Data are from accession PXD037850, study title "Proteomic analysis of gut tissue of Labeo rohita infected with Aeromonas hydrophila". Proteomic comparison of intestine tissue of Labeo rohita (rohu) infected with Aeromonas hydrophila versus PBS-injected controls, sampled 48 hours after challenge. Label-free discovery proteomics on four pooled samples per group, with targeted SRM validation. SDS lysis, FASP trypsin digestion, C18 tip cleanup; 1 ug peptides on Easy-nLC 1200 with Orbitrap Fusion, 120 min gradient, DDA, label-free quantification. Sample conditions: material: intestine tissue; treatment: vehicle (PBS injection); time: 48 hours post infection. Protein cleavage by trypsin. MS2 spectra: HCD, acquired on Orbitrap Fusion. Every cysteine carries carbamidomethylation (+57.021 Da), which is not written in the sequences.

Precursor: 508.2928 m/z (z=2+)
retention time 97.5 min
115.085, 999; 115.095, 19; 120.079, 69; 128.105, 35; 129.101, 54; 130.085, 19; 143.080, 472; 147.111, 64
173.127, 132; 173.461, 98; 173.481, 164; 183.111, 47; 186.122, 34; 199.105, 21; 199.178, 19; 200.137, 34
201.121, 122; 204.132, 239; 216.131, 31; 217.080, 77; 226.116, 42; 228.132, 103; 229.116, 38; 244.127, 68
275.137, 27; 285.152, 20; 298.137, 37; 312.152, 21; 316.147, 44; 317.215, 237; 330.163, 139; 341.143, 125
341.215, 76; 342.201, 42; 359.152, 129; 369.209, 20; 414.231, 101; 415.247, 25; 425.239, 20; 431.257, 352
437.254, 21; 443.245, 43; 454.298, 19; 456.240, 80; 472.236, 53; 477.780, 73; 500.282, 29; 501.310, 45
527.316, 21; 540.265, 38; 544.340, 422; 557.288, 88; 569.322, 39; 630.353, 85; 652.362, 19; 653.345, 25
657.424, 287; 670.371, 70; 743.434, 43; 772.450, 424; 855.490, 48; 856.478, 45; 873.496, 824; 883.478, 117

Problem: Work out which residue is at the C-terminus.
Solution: Lysine, symbol K.

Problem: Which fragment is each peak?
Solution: 115.085 [a1], 873.496 [y8], 143.080 [b1], 772.450 [y7], 544.340 [y5], 431.257 [y4], 657.424 [y6], 204.132 [y2], 317.215 [y3], 330.163 [int TDL], 359.152 [b3], 341.143 [b3-H2O], 201.121 [int DL-CO], 228.132 [int LN], 414.231 [y4-NH3], 456.240 [int DLLN], 217.080 [int TD], 341.215 [int LLN], 244.127 [b2], 147.111 [y1], 129.101 [y1-H2O], 472.236 [b4], 855.490 [y8-H2O], 443.245 [int TDLL], 342.201 [int DLL], 226.116 [b2-H2O], 229.116 [int DL], 186.122 [y2-H2O], 200.137 [int LN-CO], 216.131 [y4++], 437.254 [y8++], 527.316 [y5-NH3], 312.152 [int TDL-H2O], 285.152 [int NLG], 454.298 [int LLNL], 130.085 [y1-NH3]

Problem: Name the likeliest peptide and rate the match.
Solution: (+43.01)-VTDLLNLGK - high